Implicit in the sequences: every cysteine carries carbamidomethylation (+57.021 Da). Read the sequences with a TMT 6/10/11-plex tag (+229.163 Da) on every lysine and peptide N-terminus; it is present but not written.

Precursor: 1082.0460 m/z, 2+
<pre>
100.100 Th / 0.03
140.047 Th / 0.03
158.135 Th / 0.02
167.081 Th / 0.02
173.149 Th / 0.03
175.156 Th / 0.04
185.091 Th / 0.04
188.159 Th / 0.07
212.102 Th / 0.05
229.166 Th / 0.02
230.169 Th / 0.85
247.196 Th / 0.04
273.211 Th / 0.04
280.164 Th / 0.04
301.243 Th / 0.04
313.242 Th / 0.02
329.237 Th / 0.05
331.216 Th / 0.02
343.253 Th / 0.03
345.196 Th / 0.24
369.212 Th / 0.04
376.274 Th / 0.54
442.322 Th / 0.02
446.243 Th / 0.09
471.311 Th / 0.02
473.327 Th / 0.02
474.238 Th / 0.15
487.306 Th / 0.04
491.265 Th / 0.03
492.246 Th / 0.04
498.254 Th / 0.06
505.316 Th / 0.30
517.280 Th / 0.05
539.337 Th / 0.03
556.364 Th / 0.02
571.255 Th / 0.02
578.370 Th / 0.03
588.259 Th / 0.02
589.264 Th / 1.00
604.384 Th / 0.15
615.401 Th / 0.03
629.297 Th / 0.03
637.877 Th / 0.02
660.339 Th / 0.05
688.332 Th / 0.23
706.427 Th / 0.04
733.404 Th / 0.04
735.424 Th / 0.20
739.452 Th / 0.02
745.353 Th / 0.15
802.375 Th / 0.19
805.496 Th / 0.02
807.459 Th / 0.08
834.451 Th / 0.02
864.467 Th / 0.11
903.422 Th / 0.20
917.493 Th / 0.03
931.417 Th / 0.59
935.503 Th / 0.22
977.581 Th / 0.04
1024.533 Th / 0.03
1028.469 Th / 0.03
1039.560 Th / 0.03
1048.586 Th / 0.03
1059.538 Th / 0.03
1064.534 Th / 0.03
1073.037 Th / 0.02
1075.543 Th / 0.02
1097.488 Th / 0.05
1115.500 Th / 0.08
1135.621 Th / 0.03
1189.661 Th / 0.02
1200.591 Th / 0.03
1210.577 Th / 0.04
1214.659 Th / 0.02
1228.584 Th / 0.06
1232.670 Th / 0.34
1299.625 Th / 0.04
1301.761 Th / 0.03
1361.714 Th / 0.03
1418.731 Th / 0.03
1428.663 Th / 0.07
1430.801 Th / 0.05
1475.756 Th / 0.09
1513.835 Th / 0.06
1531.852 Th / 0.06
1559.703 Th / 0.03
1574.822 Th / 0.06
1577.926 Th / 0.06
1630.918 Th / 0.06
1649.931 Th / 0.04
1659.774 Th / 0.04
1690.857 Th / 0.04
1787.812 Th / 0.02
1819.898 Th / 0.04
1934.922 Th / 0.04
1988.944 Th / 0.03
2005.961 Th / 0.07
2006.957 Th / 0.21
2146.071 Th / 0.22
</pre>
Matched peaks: internal PS-H2O = 167.081; internal PS = 185.091; tag ion = 230.169; b1 = 345.196; internal PSIA = 369.212; y1 = 376.274; a2 = 446.243; b2 = 474.238; y2-H2O = 487.306; internal PSIAE = 498.254; y2 = 505.316; b3-H2O = 571.255; b3 = 589.264; y3 = 604.384; internal PSIAEM = 629.297; a4 = 660.339; b4 = 688.332; y4 = 735.424; b5 = 745.353; b6 = 802.375; y5 = 864.467; a7 = 903.422; y6-H2O = 917.493; b7 = 931.417; y6 = 935.503; b8 = 1028.469; y7 = 1048.586; p-H2O++ = 1073.037; b9-H2O = 1097.488; b9 = 1115.500; y8 = 1135.621; a10 = 1200.591; b10-H2O = 1210.577; y9-H2O = 1214.659; b10 = 1228.584; y9 = 1232.670; b11 = 1299.625; y10 = 1361.714; y11 = 1418.731; b12 = 1428.663; y12 = 1475.756; b13 = 1559.703; y13 = 1574.822; b15 = 1787.812
Candidate sequences: {"DEDVGGEPSIAEMVEK": "99%"}
Theoretical neutral mass: 2162.0819 Da
Mass error: -2.0 ppm
Matched intensity: 74%
Cleavages seen: 15 of 15
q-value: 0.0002
Source protein: alkaline phosphatase (NEMVEDRAFT_v1g162264, A7RSL3)
Protein's organism: Nematostella vectensis
Precursor neutral mass: 2162.077 Da
Stretches of unproven order: none

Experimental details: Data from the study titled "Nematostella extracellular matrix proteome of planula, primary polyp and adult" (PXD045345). The sample was sourced from Nematostella vectensis. The sample: material: decellularized mesoglea (extracellular matrix). The digest was prepared with trypsin. Spectra from Q Exactive.